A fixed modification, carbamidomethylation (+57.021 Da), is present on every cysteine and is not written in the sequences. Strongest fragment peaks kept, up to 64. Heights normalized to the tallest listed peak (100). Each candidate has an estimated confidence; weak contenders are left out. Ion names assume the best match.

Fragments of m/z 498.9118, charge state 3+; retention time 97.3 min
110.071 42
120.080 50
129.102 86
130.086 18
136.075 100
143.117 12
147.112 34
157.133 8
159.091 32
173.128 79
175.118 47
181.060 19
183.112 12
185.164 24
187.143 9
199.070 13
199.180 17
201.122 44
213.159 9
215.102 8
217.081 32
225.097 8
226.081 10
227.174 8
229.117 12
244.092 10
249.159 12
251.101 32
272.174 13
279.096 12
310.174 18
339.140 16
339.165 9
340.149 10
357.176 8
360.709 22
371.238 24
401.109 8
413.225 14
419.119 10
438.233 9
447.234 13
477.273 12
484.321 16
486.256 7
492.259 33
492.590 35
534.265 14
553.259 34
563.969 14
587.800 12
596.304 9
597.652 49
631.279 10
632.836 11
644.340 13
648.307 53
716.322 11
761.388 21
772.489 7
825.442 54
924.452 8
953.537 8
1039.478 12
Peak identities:
ion	m/z
imm(Y)	136.075
y1-H2O	129.102
y5	648.307
imm(H)	110.071
y1	147.112
b5-H2O	553.259
y6	761.388
y1-NH3	130.086
y2	310.174
NSH internal	339.140
y4	534.265
y3	447.234
y8	1039.478
b6-H2O	716.322
y5-NH3	631.279
b2	244.092
b3-NH3	340.149
b2-H2O	226.081
b3-H2O	339.165
b4-H2O	438.233
y7	924.452
b3	357.176
Proposed peptides:
1. QDLVDYINSHYK (firm, 99%)
Calculated monoisotopic mass: 1493.7151 Da
Share of listed intensity explained: 39%
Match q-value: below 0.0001
Protein's organism: Sparus aurata
Measured neutral mass: 1493.714 Da
Stretches of unproven order: Q1-D2

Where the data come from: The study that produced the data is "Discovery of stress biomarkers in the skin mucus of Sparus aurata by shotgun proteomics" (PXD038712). Origin (species): Sparus aurata. Protease: trypsin. The mass spectrometer was Q Exactive.